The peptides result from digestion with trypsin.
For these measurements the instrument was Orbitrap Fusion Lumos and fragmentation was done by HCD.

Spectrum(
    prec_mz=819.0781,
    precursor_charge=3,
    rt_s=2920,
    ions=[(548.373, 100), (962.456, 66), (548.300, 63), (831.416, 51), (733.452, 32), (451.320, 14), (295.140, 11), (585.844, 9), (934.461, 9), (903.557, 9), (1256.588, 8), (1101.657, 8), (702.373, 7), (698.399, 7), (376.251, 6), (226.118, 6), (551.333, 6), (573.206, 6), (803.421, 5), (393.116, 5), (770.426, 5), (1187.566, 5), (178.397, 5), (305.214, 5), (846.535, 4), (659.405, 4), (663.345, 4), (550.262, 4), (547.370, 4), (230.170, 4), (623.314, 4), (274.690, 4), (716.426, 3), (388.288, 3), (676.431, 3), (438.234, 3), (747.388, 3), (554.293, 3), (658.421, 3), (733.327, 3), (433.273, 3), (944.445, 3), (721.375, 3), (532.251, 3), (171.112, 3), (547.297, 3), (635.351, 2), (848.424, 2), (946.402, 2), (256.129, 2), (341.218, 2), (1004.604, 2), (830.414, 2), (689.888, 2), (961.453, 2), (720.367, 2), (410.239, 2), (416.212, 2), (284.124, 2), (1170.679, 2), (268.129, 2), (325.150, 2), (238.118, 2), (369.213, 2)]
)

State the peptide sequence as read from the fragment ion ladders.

The precursor sits at m/z 819.0781 with charge 3+, so the neutral mass is 2454.212 Da.

y-ion ladder, read starting at the C-terminus, from H2O plus a proton (19.018):
y1 451.320: +432.302 = K(+304.21)
y2 548.373: +97.053 = P
y3 676.431: +128.058 = Q
y4 733.452: +57.021 = G
y5 846.535: +113.083 = L/I
y6 903.557: +57.022 = G
y7 1004.604: +101.047 = T
y8 1101.657: +97.053 = P
The last y ion falls 1353.56 short of MH+, which corresponds to a gap that this step does not resolve

b ions: N-terminus first, starting mass one proton (1.007):
b1 376.251: +375.244 = A with the terminal +304.21
b2 433.273: +57.022 = G
b3 548.300: +115.027 = D
b5 702.373: +154.073 = a gap, perhaps G + P
b6 831.416: +129.043 = E
b7 962.456: +131.040 = M
b9 1187.566: +225.110 = a gap, perhaps P + Q

The complement of y 1101.657 lies 167.00 from b 1187.566: S(+79.97)

What the steps support is (tmtpro)-AGD(154.073 Da)EM(225.110 Da)S(ph)PTGLGQPK(tmtpro); they leave the rest open. Leu and Ile weigh the same, so both are written L.

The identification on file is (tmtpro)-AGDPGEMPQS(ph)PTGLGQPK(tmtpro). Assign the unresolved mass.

154.073: PG, 154.074 by calculation
225.110: PQ, 225.111 by calculation
Total: 2454.211 Da calculated, 2454.212 Da from the precursor.

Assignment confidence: 99%
Peak labels: {"171.112": "int. GL", "226.118": "int. PQ", "238.118": "int. PTG-H2O", "256.129": "int. PTG", "274.690": "y2 2+", "284.124": "int. PGE", "305.214": "whole tag", "369.213": "int. PTGL", "376.251": "b1", "393.116": "int. PQS(ph)", "433.273": "b2", "451.320": "y1", "548.300": "b3", "548.373": "y2", "551.333": "y8 2+", "554.293": "int. PTGLGQ", "585.844": "y9-H3PO4 2+", "658.421": "y3-H2O", "659.405": "y3-NH3", "676.431": "y3", "698.399": "y11-H3PO4 2+", "702.373": "b5", "716.426": "y4-NH3", "733.452": "y4", "747.388": "y11 2+", "803.421": "a6", "831.416": "b6", "846.535": "y5", "903.557": "y6", "934.461": "a7", "944.445": "b7-H2O", "962.456": "b7", "1004.604": "y7", "1101.657": "y8", "1170.679": "y9-H3PO4", "1187.566": "b9", "1256.588": "b10-H3PO4"}